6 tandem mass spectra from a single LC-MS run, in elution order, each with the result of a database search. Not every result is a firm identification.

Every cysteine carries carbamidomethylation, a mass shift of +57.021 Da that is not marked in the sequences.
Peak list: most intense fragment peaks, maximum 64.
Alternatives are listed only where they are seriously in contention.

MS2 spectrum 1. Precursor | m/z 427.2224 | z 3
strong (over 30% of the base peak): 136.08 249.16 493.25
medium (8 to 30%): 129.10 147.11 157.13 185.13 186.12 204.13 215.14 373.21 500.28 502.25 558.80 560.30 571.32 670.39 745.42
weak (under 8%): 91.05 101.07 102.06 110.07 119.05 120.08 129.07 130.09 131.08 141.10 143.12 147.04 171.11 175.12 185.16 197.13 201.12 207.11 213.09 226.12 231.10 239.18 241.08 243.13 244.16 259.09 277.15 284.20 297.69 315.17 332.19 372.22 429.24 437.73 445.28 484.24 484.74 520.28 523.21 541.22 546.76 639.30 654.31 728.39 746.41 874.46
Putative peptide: unidentified

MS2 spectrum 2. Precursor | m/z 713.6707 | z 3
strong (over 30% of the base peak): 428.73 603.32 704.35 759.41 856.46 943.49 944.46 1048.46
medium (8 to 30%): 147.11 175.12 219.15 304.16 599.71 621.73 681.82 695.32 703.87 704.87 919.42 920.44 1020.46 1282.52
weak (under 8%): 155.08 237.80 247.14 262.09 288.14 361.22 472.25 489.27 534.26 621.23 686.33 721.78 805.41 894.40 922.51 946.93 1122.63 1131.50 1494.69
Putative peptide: VFTRENGDEM[Oxidation]SPGVNQSVR picked at isotope +1
Reliability: very high
Calculated monoisotopic mass: 2136.9858 Da
Peaks accounted for:
ion	m/z
internal-PG	155.08
y1	175.12
a2	219.15
b2	247.14
y3	361.22
y8²⁺	428.73
y9²⁺	472.25
y4	489.27
internal-FTRE	534.26
y5	603.32
y7	759.41
y8	856.46
b8	919.42
y9	943.49
b9	1048.46
b10-CH4SO	1131.50
b11	1282.52

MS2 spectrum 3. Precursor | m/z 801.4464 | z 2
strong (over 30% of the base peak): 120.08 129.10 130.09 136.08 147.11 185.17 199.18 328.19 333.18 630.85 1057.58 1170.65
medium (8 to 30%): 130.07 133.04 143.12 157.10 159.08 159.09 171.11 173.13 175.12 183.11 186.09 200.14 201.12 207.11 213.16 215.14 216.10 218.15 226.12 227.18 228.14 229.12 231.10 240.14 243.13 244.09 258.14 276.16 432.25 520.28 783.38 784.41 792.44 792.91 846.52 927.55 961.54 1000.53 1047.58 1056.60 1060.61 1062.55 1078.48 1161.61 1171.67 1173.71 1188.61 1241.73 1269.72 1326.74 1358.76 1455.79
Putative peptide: VID[Methyl]GRPLYELVGEK
Reliability: moderate
Other contenders: VIDGR[Methyl]PLYELVGEK - very low
The fragments leave the site open.
Peaks accounted for for the leading candidate:
ion	m/z
y1-H2O	129.10
y1-NH3	130.09
immonium Y	136.08
y1	147.11
a2	185.17
b2	213.16
y2-H2O	258.14
y2	276.16
y3	333.18
y4	432.25
b9-H2O²⁺	520.28
y11²⁺	630.85
precursor-H2O²⁺	792.44
y9	1047.58
b9	1057.58
b10	1170.65
a11	1241.73
b11	1269.72
b12	1326.74
b13	1455.79

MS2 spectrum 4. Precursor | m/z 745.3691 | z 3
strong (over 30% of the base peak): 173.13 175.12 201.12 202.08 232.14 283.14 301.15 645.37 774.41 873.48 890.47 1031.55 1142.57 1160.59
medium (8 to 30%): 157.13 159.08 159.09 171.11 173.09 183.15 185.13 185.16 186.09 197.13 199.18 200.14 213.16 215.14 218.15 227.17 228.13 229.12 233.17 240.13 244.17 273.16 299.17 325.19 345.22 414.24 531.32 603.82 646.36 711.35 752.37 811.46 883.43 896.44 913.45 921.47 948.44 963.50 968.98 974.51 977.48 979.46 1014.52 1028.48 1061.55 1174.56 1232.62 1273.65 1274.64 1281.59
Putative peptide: NSVISNGCQIEGTVENSVIGR picked at isotope +1
Reliability: high
Other contenders: NSVISN[Deamidated]GCQIEGTVENSVIGR - very low
Either deamidation, or the instrument picked a heavier isotope.
Calculated monoisotopic mass: 2232.0805 Da
Peaks accounted for for the leading candidate:
ion	m/z
internal-GT	159.08
internal-IG	171.11
internal-IS-CO	173.13
y1	175.12
internal-VI-CO	185.16
internal-IS	201.12
b2	202.08
internal-VI	213.16
internal-VE	229.12
y2	232.14
a3	273.16
b3-H2O	283.14
b3	301.15
y3	345.22
b4	414.24
y5	531.32
y6	645.37
y7	774.41
y8	873.48
y9	974.51
y10-NH3	1014.52
y10	1031.55
y11-H2O	1142.57
y11	1160.59
y12	1273.65

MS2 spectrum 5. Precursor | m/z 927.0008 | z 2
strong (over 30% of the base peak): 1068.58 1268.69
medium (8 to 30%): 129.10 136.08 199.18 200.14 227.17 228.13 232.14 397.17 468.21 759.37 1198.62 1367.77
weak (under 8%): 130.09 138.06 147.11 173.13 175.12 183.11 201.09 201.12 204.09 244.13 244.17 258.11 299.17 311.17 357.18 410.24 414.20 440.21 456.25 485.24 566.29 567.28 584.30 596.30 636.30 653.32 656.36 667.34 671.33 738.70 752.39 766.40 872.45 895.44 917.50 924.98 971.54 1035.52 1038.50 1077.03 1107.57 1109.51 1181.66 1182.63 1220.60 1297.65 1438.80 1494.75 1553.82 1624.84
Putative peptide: QVADAVSIPVIGAGGVADGR picked at isotope +1
Reliability: very high
Calculated monoisotopic mass: 1850.9850 Da
Peaks accounted for:
ion	m/z
internal-SI-CO	173.13
y1	175.12
internal-SI-H2O	183.11
a2	200.14
internal-SI	201.12
b2	228.13
y2	232.14
internal-ADA	258.11
b3	299.17
internal-VADA	357.18
b4-NH3	397.17
b4	414.20
b5-NH3	468.21
b5	485.24
b6-H2O	566.29
b6-NH3	567.28
b6	584.30
b7-H2O	653.32
b7	671.33
y9	759.37
b8-H2O	766.40
y10	872.45
precursor-H2O²⁺	917.50
y11	971.54
y12	1068.58
y13	1181.66
y14	1268.69
y15	1367.77
y16	1438.80
y17	1553.82
y18	1624.84

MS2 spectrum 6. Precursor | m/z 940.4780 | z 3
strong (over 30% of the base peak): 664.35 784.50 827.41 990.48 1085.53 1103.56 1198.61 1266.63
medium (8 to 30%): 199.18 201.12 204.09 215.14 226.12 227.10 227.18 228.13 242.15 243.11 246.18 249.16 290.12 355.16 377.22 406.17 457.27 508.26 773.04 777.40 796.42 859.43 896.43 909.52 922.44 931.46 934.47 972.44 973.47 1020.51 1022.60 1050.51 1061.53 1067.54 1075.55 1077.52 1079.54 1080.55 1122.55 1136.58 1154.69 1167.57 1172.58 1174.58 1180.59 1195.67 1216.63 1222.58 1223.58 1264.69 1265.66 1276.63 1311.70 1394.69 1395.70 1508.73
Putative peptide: no reliable match

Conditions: Protein digestion was performed with trypsin.